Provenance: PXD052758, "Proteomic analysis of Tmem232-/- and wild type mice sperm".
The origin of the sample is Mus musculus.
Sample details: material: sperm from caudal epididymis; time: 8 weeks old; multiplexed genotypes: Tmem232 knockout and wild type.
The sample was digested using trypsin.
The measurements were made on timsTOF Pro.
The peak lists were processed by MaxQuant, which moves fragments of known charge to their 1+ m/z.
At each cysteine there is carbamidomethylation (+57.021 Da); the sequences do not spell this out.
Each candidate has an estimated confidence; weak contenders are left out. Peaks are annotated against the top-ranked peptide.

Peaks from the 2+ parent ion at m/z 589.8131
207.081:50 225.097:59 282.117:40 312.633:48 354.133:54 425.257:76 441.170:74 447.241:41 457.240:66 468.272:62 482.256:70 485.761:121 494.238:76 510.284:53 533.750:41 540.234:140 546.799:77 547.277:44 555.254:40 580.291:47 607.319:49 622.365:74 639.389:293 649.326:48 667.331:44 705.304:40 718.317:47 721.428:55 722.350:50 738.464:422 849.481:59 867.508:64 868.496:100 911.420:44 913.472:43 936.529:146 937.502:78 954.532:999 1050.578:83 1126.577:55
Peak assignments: 425.257 y3, 639.389 y5, 738.464 y6, 867.508 y7, 954.532 y8, 225.097 b2, 441.170 b4, 540.234 b5, 622.365 y5-NH3, 721.428 y6-NH3, 849.481 y7-H2O, 936.529 y8-H2O, 937.502 y8-NH3
Hits:
1. SHSEVITHLR: 0.99
Monoisotopic mass: 1177.6204 Da
Mass error: -7.4 ppm
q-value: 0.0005
Protein's organism: Mus musculus
Precursor neutral mass: 1177.612 Da